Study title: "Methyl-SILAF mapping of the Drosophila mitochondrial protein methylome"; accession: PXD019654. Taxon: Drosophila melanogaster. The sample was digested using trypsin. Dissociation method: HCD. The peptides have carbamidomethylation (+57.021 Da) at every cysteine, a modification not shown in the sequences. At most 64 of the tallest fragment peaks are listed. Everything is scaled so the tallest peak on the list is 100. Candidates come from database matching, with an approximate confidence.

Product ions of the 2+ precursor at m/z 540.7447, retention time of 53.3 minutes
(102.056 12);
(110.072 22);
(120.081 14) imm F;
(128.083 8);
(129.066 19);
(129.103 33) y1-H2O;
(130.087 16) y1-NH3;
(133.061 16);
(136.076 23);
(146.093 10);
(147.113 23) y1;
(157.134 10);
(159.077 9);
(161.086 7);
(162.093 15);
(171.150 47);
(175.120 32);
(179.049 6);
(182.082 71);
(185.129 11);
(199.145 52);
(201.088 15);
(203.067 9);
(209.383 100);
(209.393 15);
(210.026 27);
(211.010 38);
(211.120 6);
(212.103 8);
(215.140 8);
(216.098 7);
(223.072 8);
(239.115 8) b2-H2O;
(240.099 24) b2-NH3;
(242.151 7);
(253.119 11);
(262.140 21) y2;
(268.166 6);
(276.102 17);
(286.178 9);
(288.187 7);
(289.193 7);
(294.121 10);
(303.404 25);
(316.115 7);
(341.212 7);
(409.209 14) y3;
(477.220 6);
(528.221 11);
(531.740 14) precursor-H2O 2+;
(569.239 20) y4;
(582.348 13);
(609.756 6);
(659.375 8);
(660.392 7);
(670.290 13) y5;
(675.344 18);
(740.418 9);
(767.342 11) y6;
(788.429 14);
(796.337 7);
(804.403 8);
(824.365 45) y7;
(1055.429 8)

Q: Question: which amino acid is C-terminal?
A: K, that is, lysine.

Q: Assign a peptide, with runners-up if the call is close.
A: QQGPTCFDK
Probability correct: 99%

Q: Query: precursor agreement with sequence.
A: m/z calculated: 540.7426. Resulting error: +3.9 ppm.

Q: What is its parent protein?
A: Reactive oxygen species modulator 1 (Dmel\CG6878, Q9VUM2), residues 10 to 18.